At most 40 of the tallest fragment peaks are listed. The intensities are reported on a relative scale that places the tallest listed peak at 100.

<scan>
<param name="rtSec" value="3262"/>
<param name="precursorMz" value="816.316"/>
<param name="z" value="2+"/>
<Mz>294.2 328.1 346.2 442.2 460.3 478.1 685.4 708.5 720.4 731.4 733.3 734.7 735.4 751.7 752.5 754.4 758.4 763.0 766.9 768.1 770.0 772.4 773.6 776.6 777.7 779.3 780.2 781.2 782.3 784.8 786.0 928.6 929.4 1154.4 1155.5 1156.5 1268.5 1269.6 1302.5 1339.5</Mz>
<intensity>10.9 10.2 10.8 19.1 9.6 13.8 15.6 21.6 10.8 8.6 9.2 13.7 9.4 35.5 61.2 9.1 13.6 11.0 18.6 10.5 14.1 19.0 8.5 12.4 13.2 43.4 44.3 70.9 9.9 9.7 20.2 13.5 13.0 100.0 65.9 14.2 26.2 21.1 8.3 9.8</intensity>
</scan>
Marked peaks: y2 = 294.2 | b3-H2O = 346.2 | b4-H2O = 460.3 | b4 = 478.1 | y5 = 685.4 | y10²⁺ = 708.5 | y11²⁺ = 751.7 | y6 = 928.6 | y8 = 1154.4 | y8 M+1 = 1155.5 | y9 = 1268.5 | y9 M+1 = 1269.6
Proposed sequence: (+42.01)-SSM(+15.99)NPEY(+79.97)DYLFK, confident
Modified residues: acetylation on the N-terminus, oxidation on M3 and phosphorylation on Y7; Molecular formula: C70H99N14O27PS; Calculated monoisotopic mass: 1630.6262 Da; Matched intensity: 40%; Bonds covered: 7 of 11; Source protein: Ras-related protein Rab-1A (RAB1A, P62820); Measured neutral mass: 1630.617 Da; Order not shown by the fragments: P5-E6, D8-L10, F11-K12

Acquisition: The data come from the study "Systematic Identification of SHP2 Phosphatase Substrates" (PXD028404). Species sampled: Homo sapiens. EGF-stimulated HEK293 cells; tryptic digestion; phosphopeptides enriched by PolyMAC after immunoprecipitation, or by PT66 pY antibody plus PolyMAC for global analysis; LC-MS/MS on LTQ Orbitrap Velos; Proteome Discoverer 2.2. Experimental condition: strain: HEK293 SHP2 knockout; material: cells; genotype: wild-type SHP2; treatment: EGF; extract: global, PT66 phosphotyrosine antibody and PolyMAC enrichment. The proteins were cleaved with trypsin. Tandem mass spectra were obtained on LTQ Orbitrap Velos by means of CID fragmentation. Expect fragment mass errors of up to 0.5 m/z.